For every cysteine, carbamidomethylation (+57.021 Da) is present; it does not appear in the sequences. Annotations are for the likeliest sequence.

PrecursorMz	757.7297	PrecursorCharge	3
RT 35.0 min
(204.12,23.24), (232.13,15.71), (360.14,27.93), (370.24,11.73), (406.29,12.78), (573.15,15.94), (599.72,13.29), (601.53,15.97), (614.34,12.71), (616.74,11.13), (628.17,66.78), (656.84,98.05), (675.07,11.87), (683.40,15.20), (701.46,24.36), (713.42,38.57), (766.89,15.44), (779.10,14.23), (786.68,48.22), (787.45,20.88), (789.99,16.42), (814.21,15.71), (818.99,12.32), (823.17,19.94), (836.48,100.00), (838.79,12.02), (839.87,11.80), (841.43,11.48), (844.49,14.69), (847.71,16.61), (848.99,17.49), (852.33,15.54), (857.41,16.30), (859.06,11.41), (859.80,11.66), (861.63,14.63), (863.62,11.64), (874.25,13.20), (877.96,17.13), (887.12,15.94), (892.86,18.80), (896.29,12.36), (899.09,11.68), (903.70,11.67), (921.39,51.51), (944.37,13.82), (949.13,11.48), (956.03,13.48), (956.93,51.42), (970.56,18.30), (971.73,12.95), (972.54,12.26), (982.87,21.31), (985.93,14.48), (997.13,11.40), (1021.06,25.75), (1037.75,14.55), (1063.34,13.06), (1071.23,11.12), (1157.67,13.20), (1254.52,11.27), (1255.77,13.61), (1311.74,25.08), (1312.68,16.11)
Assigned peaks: 406.29: y4 | 861.63: y8 | 1157.67: y11 +PAQ | 1254.52: y12 +P | 628.17: y12++ | 1311.74: y13 +G | 656.84: y13++ | 786.68: y15++ +FI | 892.86: y17++ +LV | 921.39: y18++ +G | 956.93: y19++ +A | 1021.06: y20++ +Q | 232.13: b2 +CA | 360.14: b3 +Q | 601.53: b6 +AGL | 1063.34: b21++ | 844.49: y8-NH3 | 683.40: b7-NH3 | 1312.68: y13 isotope
Top hit: CAQAGLVFIGPPAQAIRDMGAK (0.99)
Calculated mass: 2270.1664 Da; Error: +0.4 ppm; Bonds covered: 12 of 21; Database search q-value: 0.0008; From protein: Methylcrotonoyl-CoA carboxylase subunit alpha, mitochondrial (mccc-1, O45430); Location: 112-133; Taxon: Caenorhabditis elegans; Precursor neutral mass: 2270.167 Da

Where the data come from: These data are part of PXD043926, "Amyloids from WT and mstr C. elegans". Source organism: Caenorhabditis elegans. Sample details: strain: N2; genotype: wild type; material: whole worms; time: young adult; extract: amyloid enrichment (water-recovered, NaCl-precipitated insoluble fraction). Digestion of the proteins employed trypsin. For these measurements the instrument was Orbitrap Fusion Lumos and fragmentation was done by HCD. Low-resolution MS/MS; allow 0.5 m/z on fragment masses.